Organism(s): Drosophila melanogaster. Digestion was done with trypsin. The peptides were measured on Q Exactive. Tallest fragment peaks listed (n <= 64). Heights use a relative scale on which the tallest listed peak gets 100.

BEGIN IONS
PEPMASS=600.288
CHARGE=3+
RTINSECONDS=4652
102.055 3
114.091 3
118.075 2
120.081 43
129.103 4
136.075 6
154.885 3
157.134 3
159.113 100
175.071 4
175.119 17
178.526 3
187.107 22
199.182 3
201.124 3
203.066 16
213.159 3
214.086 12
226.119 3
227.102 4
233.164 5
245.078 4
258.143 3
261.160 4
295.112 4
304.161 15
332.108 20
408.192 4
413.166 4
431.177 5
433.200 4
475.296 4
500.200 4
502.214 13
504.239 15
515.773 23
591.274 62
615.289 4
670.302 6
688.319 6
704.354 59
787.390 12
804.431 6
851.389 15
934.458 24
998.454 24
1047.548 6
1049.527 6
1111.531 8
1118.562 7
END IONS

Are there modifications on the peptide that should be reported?
Yes, as follows: oxidation on M10.

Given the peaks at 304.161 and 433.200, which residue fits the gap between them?
Measured gap 129.039 versus residue mass 129.043: a match to glutamate (E).

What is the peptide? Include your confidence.
SVSDEVAIFM[Oxidation]ISAEER
Posterior probability: 99%
Lower-ranked matches: none found

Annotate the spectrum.
y1 175.119, y2 304.161, y3 433.200, y4 504.239, y5 591.274, y6 704.354, y7 851.389, y8 998.454, y9 1111.531, b2 187.107, b7 688.319, y7-64 787.390, y8-64 934.458, y9-64 1047.548, b5-18 500.200, b7-18 670.302, a2 159.113, int. SD-28 175.071, int. IS 201.124, int. SD 203.066, int. IF-28 233.164, int. DE 245.078, int. IF 261.160, int. FM[Oxidation] 295.112, int. SDE 332.108, int. IFM[Oxidation] 408.192, int. VSDE 431.177, Imm-E 102.055, Imm-F 120.081

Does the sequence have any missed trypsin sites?
Zero missed sites.